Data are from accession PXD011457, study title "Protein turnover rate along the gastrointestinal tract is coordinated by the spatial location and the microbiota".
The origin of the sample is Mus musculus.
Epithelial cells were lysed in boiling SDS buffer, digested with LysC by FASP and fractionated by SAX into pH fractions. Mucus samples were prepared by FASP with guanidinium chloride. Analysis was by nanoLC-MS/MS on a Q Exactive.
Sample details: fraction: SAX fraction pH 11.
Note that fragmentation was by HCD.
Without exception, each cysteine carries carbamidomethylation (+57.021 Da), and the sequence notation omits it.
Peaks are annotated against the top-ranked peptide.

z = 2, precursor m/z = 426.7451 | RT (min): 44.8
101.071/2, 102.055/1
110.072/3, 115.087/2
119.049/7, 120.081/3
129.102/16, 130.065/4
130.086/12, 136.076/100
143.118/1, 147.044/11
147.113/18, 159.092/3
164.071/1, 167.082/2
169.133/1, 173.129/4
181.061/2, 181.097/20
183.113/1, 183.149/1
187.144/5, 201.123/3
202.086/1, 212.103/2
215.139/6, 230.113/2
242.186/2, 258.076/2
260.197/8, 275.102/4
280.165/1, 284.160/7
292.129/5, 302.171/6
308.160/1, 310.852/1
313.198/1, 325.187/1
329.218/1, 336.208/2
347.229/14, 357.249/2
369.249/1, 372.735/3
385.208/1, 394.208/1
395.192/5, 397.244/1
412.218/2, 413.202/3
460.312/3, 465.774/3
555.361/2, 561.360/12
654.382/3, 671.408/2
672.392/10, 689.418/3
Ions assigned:
* 101.07 = Q immonium
* 129.10 = y1-H2O
* 130.09 = y1-NH3
* 136.08 = Y immonium
* 147.11 = y1
* 173.13 = internal-LS-CO
* 183.11 = internal-LS-H2O
* 187.14 = internal-TL-CO
* 201.12 = internal-LS
* 212.10 = internal-QT-H2O
* 215.14 = internal-TL
* 230.11 = internal-QT
* 242.19 = y2-H2O
* 260.20 = y2
* 275.10 = b2-NH3
* 284.16 = internal-TLS-H2O
* 292.13 = b2
* 302.17 = internal-TLS
* 329.22 = y3-H2O
* 336.21 = y6-H2O++
* 347.23 = y3
* 460.31 = y4
* 561.36 = y5
* 671.41 = y6-H2O
* 672.39 = y6-NH3
* 689.42 = y6
Potential peptides: {"YQTLSLK": "99%"}
Modified residues: none
Chemical formula: C39H65N9O12
Theoretical neutral mass: 851.4753 Da
Precursor error: +0.4 ppm
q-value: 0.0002
Protein: Structural maintenance of chromosomes protein 3 (Smc3, Q9CW03)